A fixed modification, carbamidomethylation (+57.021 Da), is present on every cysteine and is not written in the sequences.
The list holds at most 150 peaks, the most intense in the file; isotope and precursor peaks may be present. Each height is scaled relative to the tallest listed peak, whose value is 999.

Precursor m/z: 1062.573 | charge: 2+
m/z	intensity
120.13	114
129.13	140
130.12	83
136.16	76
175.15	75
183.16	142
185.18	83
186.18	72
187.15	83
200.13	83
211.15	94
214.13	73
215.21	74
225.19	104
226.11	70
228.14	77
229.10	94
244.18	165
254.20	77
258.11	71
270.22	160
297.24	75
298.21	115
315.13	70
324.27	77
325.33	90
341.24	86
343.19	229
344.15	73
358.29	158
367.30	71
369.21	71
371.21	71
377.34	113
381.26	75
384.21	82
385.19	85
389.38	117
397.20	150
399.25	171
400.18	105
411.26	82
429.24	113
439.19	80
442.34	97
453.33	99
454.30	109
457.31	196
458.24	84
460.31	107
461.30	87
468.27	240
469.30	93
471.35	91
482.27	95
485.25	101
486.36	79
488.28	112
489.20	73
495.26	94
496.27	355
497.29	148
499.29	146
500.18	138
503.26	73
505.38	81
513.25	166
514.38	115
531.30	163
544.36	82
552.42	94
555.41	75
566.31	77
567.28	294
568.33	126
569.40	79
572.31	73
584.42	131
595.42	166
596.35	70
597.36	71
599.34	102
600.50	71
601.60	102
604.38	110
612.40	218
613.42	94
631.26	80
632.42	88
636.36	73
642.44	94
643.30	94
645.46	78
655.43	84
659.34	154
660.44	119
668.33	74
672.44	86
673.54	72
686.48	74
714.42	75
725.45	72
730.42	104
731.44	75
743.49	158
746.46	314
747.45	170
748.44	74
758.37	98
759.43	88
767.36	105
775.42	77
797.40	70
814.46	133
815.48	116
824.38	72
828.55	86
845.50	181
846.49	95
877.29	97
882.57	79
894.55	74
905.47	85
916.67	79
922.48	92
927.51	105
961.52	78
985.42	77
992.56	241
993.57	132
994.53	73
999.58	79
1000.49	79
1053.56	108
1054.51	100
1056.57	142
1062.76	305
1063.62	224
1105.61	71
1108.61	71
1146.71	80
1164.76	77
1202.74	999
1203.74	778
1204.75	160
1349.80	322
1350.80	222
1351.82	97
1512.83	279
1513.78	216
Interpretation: LGVENVYFPIFVSQAALEK
Probability correct: 99%
Modified residues: none | Theoretical neutral mass: 2123.1303 Da | Backbone bonds with an ion: 14 of 18 | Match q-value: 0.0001 | Protein's organism: Exaiptasia diaphana | Precursor neutral mass: 2123.131 Da | Stretches of unproven order: L1-V3, L17-K19
Peaks accounted for:
m/z 389.38: y3
m/z 460.31: y4
m/z 531.30: y5
m/z 659.34: y6
m/z 746.46: y7
m/z 845.50: y8
m/z 992.56: y9
m/z 1105.61: y10
m/z 1202.74: y11
m/z 1349.80: y12
m/z 1512.83: y13
m/z 270.22: b3
m/z 399.25: b4
m/z 513.25: b5
m/z 612.40: b6
m/z 775.42: b7
m/z 922.48: b8
m/z 129.13: y1-H2O
m/z 258.11: y2-H2O
m/z 381.26: b4-H2O
m/z 495.26: b5-H2O
m/z 496.27: b5-NH3
m/z 595.42: b6-NH3
m/z 758.37: b7-NH3
m/z 905.47: b8-NH3
m/z 485.25: a5
m/z 584.42: a6
m/z 894.55: a8
m/z 1053.56: parent-H2O++
m/z 120.13: F immonium
m/z 136.16: Y immonium
m/z 497.29: b5-NH3 isotope
m/z 596.35: b6-NH3 isotope
m/z 613.42: b6 isotope
m/z 846.49: y8 isotope
m/z 993.57: y9 isotope
m/z 1203.74: y11 isotope
m/z 1350.80: y12 isotope
m/z 1513.78: y13 isotope

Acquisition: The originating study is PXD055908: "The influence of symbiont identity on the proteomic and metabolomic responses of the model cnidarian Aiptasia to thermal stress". Source organism: Exaiptasia diaphana. Conditions of this sample: material: host tissue fraction (symbionts removed). The protease here was trypsin. Fragmentation by HCD; spectra measured on Orbitrap Fusion Lumos. Fragment masses are of low resolution, good to about 0.5 m/z.